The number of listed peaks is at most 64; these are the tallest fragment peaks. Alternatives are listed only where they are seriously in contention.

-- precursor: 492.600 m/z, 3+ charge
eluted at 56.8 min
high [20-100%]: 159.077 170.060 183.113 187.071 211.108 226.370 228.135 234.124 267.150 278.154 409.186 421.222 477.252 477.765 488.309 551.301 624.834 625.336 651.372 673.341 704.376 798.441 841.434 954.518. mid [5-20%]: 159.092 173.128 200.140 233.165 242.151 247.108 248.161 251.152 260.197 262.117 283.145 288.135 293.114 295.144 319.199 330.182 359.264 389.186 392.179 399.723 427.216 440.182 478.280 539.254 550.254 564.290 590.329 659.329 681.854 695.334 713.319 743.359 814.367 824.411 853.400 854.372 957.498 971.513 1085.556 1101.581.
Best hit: LNFFIHNLAQMK
ID confidence: confident, 99%
Intensity explained: 40%
Bonds covered: 9 of 11
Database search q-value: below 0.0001
Source protein: Phosphatidylinositol 4-phosphate 3-kinase C2 domain-containing subunit beta (PIK3C2B, O00750)
Protein's organism: Homo sapiens
Measured neutral mass: 1474.778 Da
Assigned peaks:
mz,ion
200.140,a2
211.108,b2-NH3
228.135,b2
278.154,y2
389.186,y3-NH3
409.186,internal-NFF
421.222,y7²⁺
477.252,y4
477.765,y8²⁺
478.280,internal-IHNL
551.301,y9²⁺
590.329,y5
624.834,y10²⁺
625.336,y10²⁺ iso1
673.341,y11-NH3²⁺
681.854,y11²⁺
704.376,y6
824.411,y7-NH3
841.434,y7
954.518,y8
1101.581,y9
Probable co-eluting peptide: DAFYEVLK [z=2] - b2 187.071, y2 260.197, y3 359.264, y4 488.309, y5 651.372, y6 798.441

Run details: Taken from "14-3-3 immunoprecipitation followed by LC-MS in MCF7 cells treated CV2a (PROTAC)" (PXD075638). Derived from Homo sapiens. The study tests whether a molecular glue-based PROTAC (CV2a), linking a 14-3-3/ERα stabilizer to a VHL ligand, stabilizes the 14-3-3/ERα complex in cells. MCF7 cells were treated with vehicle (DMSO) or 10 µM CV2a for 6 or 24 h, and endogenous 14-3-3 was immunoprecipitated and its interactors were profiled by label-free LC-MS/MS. The sample: strain: MCF7; material: cells; extract: pan-14-3-3 immunoprecipitation. The enzyme used for digestion was trypsin. Data were collected with HCD fragmentation on Orbitrap Exploris 480.